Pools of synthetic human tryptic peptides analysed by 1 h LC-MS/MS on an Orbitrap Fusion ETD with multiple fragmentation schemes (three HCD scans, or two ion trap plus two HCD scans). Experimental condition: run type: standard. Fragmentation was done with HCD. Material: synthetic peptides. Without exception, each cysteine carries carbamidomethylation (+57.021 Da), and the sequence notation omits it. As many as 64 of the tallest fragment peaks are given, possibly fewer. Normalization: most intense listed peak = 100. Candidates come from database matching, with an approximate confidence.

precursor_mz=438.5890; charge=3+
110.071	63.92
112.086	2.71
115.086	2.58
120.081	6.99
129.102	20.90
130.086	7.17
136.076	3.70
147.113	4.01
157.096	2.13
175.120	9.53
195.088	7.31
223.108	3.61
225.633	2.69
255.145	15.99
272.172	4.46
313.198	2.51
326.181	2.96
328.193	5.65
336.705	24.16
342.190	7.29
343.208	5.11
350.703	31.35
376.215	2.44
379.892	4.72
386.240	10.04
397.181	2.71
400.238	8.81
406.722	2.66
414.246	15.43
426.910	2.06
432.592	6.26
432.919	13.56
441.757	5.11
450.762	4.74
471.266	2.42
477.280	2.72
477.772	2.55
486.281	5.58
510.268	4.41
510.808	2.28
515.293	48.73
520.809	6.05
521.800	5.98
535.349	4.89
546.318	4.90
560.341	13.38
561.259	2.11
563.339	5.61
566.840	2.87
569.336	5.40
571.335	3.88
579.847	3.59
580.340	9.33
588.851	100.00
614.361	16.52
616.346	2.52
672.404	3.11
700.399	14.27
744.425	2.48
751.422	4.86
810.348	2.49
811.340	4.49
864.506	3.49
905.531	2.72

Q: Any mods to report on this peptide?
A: No, nothing to report.

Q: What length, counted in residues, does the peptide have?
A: Length: 12 residues.

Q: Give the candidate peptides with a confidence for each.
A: {"HGVRLHVTAAPR": 0.99}

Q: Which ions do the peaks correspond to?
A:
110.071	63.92 [immonium H]
112.086	2.71 [immonium R-NH3]
115.086	2.58 [?]
120.081	6.99 [?]
129.102	20.90 [int(GV-CO)]
130.086	7.17 [?]
136.076	3.70 [?]
147.113	4.01 [?]
157.096	2.13 [int(GV)]
175.120	9.53 [y1]
195.088	7.31 [b2]
223.108	3.61 [?]
225.633	2.69 [b4++]
255.145	15.99 [y2-NH3]
272.172	4.46 [y2]
313.198	2.51 [int(GVR)]
326.181	2.96 [y3-NH3]
328.193	5.65 [?]
336.705	24.16 [?]
342.190	7.29 [b6-NH3++]
343.208	5.11 [y3]
350.703	31.35 [b6++]
376.215	2.44 [y7++]
379.892	4.72 [?]
386.240	10.04 [?]
397.181	2.71 [?]
400.238	8.81 [b7++]
406.722	2.66 [?]
414.246	15.43 [y4]
426.910	2.06 [?]
432.592	6.26 [?]
432.919	13.56 [prec-NH3+++]
441.757	5.11 [b8-H2O++]
450.762	4.74 [b8++]
471.266	2.42 [?]
477.280	2.72 [b9-H2O++]
477.772	2.55 [?]
486.281	5.58 [b9++]
510.268	4.41 [?]
510.808	2.28 [y9++]
515.293	48.73 [y5]
520.809	6.05 [?]
521.800	5.98 [b10++]
535.349	4.89 [a5]
546.318	4.90 [b5-NH3]
560.341	13.38 [y10++]
561.259	2.11 [?]
563.339	5.61 [b5]
566.840	2.87 [?]
569.336	5.40 [?]
571.335	3.88 [?]
579.847	3.59 [y11-H2O++]
580.340	9.33 [y11-NH3++]
588.851	100.00 [y11++]
614.361	16.52 [y6]
616.346	2.52 [?]
672.404	3.11 [a6]
700.399	14.27 [b6]
744.425	2.48 [?]
751.422	4.86 [y7]
810.348	2.49 [?]
811.340	4.49 [?]
864.506	3.49 [y8]
905.531	2.72 [?]

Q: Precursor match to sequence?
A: Error -1.9 ppm vs. calculated m/z 438.5898.